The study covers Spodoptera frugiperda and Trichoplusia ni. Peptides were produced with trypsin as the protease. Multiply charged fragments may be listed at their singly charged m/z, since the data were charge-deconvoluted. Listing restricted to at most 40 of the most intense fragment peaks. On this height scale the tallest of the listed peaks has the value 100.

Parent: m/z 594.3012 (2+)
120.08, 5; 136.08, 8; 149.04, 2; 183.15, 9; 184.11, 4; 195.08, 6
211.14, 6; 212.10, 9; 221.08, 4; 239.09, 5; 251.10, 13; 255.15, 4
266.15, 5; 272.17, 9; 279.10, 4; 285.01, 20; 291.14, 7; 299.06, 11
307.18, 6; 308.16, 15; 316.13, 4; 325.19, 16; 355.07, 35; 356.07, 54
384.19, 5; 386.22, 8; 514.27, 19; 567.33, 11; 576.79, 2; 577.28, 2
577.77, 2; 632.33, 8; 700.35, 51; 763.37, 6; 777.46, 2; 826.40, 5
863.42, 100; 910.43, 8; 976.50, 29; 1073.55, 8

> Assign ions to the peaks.
imm(Y) 136.08 | int(PL-CO) 183.15 | a2 184.11 | b2-NH3 195.08 | int(PL) 211.14 | b2 212.10 | y2-NH3 255.15 | y2 272.17 | b3-H2O 307.18 | b3-NH3 308.16 | b3 325.19 | y3 386.22 | y4 514.27 | y5 700.35 | y6 863.42 | y7 976.50 | y8 1073.55

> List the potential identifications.
NPLYWQNPR, secure, 99%